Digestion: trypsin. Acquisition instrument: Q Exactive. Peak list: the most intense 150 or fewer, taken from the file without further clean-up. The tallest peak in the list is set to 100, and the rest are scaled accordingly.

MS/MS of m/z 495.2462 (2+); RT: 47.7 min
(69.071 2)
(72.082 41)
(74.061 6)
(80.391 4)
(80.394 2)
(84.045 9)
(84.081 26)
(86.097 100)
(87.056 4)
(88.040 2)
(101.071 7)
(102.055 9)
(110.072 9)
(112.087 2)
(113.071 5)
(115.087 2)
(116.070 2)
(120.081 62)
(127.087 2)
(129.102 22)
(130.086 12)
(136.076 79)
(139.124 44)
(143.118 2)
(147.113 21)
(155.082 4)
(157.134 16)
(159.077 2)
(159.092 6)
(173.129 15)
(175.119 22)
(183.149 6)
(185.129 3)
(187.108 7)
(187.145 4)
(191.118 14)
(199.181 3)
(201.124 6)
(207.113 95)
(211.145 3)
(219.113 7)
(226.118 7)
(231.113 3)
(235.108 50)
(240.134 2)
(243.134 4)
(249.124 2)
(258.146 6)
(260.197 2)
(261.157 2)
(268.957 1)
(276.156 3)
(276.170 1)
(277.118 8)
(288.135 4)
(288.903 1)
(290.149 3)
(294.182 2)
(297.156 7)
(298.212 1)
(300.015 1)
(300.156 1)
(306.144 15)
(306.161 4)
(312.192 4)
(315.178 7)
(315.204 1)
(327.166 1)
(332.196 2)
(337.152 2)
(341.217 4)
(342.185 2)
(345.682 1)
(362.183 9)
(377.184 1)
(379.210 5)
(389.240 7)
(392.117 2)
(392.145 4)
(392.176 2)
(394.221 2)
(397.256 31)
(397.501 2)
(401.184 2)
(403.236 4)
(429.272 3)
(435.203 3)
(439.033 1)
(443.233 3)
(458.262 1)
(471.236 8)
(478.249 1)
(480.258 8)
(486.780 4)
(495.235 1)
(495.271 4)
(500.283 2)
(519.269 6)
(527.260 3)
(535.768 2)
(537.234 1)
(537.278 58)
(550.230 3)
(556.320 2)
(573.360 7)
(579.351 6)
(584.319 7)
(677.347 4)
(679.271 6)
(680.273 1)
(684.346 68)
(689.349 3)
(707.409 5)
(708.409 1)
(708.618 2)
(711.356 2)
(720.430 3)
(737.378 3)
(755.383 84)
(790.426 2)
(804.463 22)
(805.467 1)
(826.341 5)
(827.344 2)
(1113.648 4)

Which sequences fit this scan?
AYAFGTFGR, probability 99%

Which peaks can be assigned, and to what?
74.061 (imm. T), 112.087 (imm. R-NH3), 120.081 (imm. F), 136.076 (imm. Y), 159.077 (internal GT), 175.119 (y1), 191.118 (internal AF-CO), 207.113 (a2), 219.113 (internal AF), 231.113 (internal TF-H2O), 235.108 (b2), 249.124 (internal TF), 288.135 (b3-H2O), 306.144 (b3), 362.183 (y3-NH3), 377.184 (internal AFGT), 379.210 (y3), 435.203 (b4-H2O), 480.258 (y4), 519.269 (y5-H2O), 537.278 (y5), 684.346 (y6), 737.378 (y7-H2O), 755.383 (y7)